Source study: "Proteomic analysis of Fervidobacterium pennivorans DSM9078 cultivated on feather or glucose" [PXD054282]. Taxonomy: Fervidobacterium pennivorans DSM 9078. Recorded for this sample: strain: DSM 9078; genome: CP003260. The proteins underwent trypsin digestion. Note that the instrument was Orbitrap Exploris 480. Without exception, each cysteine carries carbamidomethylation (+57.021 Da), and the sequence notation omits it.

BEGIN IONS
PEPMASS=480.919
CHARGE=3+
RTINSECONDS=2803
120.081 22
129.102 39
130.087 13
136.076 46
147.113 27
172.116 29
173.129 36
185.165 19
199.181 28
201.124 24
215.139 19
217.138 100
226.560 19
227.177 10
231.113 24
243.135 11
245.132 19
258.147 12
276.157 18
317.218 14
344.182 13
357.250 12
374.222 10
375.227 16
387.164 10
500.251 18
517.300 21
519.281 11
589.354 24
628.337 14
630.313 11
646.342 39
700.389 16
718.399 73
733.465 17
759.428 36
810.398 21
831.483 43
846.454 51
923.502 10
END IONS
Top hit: QFEILYQDKEK
Match confidence: 99%
Modifications: none
Chemical formula: C66H101N15O21
Calculated mass: 1439.7296 Da
Bond coverage: 5 of 10
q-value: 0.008
Source protein: Translation initiation factor IF-2 (infB, A0A7V4NFJ5)
Organism: Fervidobacterium pennivorans
Measured neutral mass: 1439.735 Da
Matched peaks: 120.081 = imm. F; 129.102 = y1-H2O; 130.087 = y1-NH3; 136.076 = imm. Y; 147.113 = y1; 258.147 = y2-H2O; 276.157 = y2; 387.164 = b3-H2O; 500.251 = b4-H2O; 519.281 = y4; 630.313 = y5-NH3; 810.398 = y6; 923.502 = y7
Further peaks fit a co-eluting peptide: LSIEAEGLK (2+, m/z 480.28): 201.124 = b2; 317.218 = y3; 517.300 = y5; 646.342 = y6; 759.428 = y7